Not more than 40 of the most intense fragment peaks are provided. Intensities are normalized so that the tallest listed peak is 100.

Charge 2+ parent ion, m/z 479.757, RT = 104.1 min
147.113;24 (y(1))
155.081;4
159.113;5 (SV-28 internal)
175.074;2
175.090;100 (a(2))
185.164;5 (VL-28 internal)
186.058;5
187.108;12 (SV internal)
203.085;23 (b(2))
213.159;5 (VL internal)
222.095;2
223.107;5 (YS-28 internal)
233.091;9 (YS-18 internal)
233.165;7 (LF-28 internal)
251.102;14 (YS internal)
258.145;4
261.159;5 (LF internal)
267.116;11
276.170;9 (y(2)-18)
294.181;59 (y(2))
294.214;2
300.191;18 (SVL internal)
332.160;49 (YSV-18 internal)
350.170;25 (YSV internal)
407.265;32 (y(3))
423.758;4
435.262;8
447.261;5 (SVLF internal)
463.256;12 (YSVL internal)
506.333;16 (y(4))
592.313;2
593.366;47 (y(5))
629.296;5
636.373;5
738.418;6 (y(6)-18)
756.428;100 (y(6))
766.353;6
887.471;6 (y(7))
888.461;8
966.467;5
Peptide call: AMYSVLFK
Estimated probability: 99%
Mods: none | Explained intensity: 89% | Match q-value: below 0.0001
Likely also present: ISGLVTVHFGYDK, charge 3, m/z 479.26; its peaks: 258.15: b(3); 629.30: y(5); 766.35: y(6); 966.47: y(8)

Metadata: Experimental condition: organism: Bdellovibrio bacteriovorus; material: cells; extract: whole cell extract; method: Q Exactive, HCD, 120 min gradient. Digest: trypsin. The fragmentation method was HCD.